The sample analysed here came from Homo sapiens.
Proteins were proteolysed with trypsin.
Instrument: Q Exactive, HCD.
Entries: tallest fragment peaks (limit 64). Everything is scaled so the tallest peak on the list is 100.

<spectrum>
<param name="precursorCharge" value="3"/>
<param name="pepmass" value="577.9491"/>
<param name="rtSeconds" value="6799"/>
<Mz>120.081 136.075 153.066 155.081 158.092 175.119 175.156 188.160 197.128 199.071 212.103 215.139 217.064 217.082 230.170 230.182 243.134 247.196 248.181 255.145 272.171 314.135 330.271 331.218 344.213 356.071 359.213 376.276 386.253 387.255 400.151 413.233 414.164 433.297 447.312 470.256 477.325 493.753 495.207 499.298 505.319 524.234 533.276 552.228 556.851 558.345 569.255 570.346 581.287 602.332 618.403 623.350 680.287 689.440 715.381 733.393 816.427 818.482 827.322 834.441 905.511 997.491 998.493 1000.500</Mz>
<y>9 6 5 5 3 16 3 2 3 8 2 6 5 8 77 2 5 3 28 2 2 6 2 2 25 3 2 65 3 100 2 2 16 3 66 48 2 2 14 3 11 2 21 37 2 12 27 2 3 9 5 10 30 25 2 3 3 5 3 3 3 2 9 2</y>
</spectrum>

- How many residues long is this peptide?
  The peptide has 11 residues.

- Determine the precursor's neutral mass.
  The value is 1730.825 Da, the product of (m/z − 1.00728) and 3.

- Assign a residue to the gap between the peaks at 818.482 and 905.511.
  The interval measures 87.029 and matches serine (S), residue mass 87.032.

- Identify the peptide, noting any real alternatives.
  (+229.16)-NC(+47.98)GQM(+15.99)SEIEAK(+229.16) - 90%

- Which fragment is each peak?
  {"230.170": "cleaved tag", "344.213": "b1", "376.276": "y1", "447.312": "y2", "495.207": "b2", "524.234": "a3", "552.228": "b3", "558.345": "y3-H2O", "680.287": "b4", "689.440": "y4", "818.482": "y5", "827.322": "b5", "905.511": "y6"}

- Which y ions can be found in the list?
  y1, y2, y4, y5 and y6.